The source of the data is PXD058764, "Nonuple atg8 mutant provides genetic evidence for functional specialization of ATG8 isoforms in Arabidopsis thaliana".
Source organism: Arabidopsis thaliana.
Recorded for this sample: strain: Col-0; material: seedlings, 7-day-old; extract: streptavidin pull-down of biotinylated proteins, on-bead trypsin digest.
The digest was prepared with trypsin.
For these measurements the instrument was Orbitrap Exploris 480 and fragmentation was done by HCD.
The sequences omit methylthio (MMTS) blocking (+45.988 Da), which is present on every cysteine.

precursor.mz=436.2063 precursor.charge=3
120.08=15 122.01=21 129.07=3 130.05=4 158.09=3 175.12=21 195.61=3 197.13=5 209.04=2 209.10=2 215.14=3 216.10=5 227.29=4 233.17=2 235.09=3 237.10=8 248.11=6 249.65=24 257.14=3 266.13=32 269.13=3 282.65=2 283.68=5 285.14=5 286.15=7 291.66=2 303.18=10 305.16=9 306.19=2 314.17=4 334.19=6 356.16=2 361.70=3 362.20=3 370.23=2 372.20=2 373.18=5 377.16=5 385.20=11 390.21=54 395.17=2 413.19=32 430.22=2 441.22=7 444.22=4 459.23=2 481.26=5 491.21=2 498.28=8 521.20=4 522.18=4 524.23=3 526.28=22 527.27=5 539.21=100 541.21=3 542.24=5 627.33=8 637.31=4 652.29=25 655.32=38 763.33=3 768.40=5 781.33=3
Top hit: GAHFIELCSQR
Match confidence: 0.99
PTMs: only the fixed ones | Mass error: +1.0 ppm | Matched intensity: 73% | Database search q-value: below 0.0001 | Residues the ladder does not order: G1-A2
Ion assignments:
imm(F): 120.08
b2: 129.07
y1-NH3: 158.09
y1: 175.12
y3++: 195.61
internal AH: 209.10
internal SQ: 216.10
b3-H2O: 248.11
internal HF-CO: 257.14
b3: 266.13
internal HF: 285.14
y2-NH3: 286.15
y2: 303.18
y3-H2O: 372.20
y3-NH3: 373.18
a4: 385.20
y3: 390.21
b4: 413.19
a5: 498.28
y4-H2O: 521.20
y4-NH3: 522.18
b5: 526.28
y4: 539.21
a6: 627.33
b6-H2O: 637.31
y5: 652.29
b6: 655.32
y6-H2O: 763.33
b7: 768.40
y6: 781.33